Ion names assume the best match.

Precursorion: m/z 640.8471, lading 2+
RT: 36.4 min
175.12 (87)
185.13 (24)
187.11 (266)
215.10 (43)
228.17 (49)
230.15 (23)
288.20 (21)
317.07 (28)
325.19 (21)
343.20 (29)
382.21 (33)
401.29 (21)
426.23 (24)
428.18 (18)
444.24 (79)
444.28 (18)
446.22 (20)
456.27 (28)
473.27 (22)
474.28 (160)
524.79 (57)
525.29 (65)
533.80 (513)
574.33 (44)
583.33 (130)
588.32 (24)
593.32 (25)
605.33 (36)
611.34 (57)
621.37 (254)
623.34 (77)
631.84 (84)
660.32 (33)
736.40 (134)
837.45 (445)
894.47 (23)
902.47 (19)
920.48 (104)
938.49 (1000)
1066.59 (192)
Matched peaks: 175.12 = y1, 288.20 = y2, 401.29 = y3, 621.37 = y5, 736.40 = y6, 837.45 = y7, 938.49 = y8, 1066.59 = y9, 533.80 = y9^2, 583.33 = y10^2, 215.10 = b2, 343.20 = b3, 444.24 = b4, 660.32 = b6, 920.48 = y8-H2O, 524.79 = y9-H2O^2, 525.29 = y9-NH3^2, 574.33 = y10-H2O^2, 325.19 = b3-H2O, 426.23 = b4-H2O, 187.11 = a2, 631.84 = precursor-H2O^2, 228.17 = internal VK, 230.15 = internal KT, 446.22 = internal KTTD
Proposed sequence: DVKTTDGYLLR
ID confidence: 0.99
Error: +1.9 ppm; Bond coverage: 9 of 10; Protein: Small ribosomal subunit protein eS1 (RPS3A, P61247); Position in protein: 126-136; Order taken from the database: G7-Y8

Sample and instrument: The sample was taken from Homo sapiens. Experimental condition: strain: LP-1; material: cell line MHC class I immunopeptides; extract: 35% acetonitrile C18 elution. Sample preparation did not include digestion with a protease. These are HCD spectra acquired on Q Exactive.